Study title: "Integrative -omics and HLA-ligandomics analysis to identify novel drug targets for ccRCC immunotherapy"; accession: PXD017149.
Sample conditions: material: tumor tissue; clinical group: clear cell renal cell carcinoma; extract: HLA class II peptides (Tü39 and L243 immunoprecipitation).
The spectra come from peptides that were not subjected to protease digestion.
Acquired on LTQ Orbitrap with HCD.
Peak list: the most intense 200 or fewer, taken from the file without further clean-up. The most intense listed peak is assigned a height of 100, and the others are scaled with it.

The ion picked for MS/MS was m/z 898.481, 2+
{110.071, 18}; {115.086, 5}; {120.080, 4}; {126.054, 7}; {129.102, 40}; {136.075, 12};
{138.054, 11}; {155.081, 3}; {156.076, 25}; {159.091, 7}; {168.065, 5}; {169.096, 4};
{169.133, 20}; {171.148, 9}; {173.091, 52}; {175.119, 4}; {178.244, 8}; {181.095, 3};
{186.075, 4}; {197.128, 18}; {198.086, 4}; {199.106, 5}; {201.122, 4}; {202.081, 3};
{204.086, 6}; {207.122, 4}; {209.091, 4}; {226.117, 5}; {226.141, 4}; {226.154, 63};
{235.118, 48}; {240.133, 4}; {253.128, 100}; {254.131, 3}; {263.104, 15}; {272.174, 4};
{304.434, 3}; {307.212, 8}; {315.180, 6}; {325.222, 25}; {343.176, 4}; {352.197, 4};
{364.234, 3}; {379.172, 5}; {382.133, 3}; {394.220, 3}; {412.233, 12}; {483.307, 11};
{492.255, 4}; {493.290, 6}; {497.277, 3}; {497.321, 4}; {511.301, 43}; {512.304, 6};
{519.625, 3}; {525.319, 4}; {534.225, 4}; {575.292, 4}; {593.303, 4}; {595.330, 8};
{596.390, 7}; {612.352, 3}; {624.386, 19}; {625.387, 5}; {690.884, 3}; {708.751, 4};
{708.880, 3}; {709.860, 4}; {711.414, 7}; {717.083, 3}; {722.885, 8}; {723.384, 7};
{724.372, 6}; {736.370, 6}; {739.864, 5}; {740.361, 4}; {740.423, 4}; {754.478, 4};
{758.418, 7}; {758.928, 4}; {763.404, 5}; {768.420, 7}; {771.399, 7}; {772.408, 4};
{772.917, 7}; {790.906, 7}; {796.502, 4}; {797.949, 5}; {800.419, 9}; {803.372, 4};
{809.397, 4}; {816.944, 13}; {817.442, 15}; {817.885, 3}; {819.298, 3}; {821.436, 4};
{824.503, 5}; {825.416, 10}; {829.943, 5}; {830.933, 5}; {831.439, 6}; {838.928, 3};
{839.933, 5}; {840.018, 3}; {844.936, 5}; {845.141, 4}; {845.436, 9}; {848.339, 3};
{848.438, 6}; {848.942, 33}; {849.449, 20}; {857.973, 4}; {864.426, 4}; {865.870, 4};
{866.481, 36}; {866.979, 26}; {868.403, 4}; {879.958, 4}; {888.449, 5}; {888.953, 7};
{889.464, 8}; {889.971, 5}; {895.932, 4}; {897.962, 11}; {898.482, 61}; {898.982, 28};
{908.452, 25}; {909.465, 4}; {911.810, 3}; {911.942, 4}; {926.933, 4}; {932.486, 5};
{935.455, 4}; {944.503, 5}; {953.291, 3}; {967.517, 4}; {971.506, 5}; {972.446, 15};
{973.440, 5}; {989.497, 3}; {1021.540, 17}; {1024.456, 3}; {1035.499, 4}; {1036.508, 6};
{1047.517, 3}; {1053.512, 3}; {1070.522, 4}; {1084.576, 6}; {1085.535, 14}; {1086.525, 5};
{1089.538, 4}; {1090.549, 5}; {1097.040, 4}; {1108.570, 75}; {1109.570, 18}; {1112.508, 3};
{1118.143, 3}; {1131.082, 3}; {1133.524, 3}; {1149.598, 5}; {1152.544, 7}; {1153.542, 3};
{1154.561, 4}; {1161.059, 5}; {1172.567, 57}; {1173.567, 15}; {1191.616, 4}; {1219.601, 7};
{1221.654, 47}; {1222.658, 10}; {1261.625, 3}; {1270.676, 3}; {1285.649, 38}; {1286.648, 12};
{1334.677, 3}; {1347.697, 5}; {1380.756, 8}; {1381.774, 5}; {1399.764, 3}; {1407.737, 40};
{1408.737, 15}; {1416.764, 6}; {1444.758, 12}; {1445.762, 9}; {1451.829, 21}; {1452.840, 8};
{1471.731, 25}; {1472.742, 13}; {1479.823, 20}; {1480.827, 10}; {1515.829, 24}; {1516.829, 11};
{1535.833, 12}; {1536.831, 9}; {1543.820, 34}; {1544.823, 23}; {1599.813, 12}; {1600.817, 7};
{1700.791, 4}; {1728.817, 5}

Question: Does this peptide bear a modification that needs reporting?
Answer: Yes. To be listed: oxidation on M8.

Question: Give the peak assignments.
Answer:
110.071 immonium H
156.076 y1
159.091 immonium W
169.133 a2
197.128 b2
201.122 int(IS)
226.154 int(PK)
235.118 y2-H2O
253.128 y2
254.131 y2 iso1
307.212 b3-H2O
315.180 int(KW)
325.222 b3
352.197 y3
412.233 int(PKW)
483.307 a4
493.290 b4-H2O
511.301 b4
512.304 b4 iso1
525.319 int(PKWI)
595.330 y5
596.390 a5
612.352 int(PKWIS)
624.386 b5
625.387 b5 iso1
711.414 b6
722.885 b12++
723.384 b12++ iso1
724.372 y6
736.370 y12++
763.404 b13-H2O++
768.420 y13-CH4SO++
796.502 a7
800.419 y13++
816.944 y14-CH4SO++
817.442 y14-CH4SO++ iso1
824.503 b7
825.416 y7
839.933 y14-H2O++
848.942 y14++
849.449 y14++ iso1
866.481 parent-CH4SO++
866.979 parent-CH4SO++ iso1
898.482 parent++
898.982 parent++ iso1
908.452 y8-CH4SO
972.446 y8
1021.540 y9-CH4SO
1085.535 y9
1108.570 y10-CH4SO
1109.570 y10-CH4SO iso1
1154.561 y10-H2O
1172.567 y10
1173.567 y10 iso1
1221.654 y11-CH4SO
1222.658 y11-CH4SO iso1
1285.649 y11
1286.648 y11 iso1
1380.756 b12-CH4SO
1407.737 y12-CH4SO
1408.737 y12-CH4SO iso1
1416.764 a12
1444.758 b12
1445.762 b12 iso1
1471.731 y12
1472.742 y12 iso1
1479.823 b13-CH4SO
1480.827 b13-CH4SO iso1
1515.829 a13
1516.829 a13 iso1
1535.833 y13-CH4SO
1536.831 y13-CH4SO iso1
1543.820 b13
1544.823 b13 iso1
1599.813 y13
1600.817 y13 iso1

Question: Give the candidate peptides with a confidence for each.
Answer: VPKWISIM[Oxidation]TERSVPH (confident, 99%)